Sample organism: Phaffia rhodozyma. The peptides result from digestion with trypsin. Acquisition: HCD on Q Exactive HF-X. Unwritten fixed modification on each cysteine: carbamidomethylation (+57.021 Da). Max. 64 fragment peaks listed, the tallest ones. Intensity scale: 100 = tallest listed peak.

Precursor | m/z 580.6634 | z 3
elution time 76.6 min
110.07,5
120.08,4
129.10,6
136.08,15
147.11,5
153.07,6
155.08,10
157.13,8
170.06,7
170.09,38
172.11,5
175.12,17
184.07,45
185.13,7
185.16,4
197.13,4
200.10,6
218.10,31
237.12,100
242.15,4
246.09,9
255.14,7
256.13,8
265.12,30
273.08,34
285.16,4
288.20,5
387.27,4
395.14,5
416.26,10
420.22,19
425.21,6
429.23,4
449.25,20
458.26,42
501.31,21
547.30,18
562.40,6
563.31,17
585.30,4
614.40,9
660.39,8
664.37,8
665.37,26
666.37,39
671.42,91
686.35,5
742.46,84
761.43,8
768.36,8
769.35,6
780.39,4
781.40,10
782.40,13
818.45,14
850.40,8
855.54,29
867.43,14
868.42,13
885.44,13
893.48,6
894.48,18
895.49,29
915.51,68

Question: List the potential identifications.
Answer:
1) QATK[GG]DAGVIAGLNVLR (confidence 99%)

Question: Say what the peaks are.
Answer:
- y1, 175.12
- y2, 288.20
- y3, 387.27
- y4, 501.31
- y5, 614.40
- y6, 671.42
- y7, 742.46
- y8, 855.54
- b2, 200.10
- b8, 885.44
- b7-H2O, 768.36
- b7-NH3, 769.35
- b8-H2O, 867.43
- b8-NH3, 868.42
- a2, 172.11
- internal IAG, 242.15
- internal GLN, 285.16

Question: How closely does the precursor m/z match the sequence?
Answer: The expected m/z is 580.6636, making the error -0.4 ppm.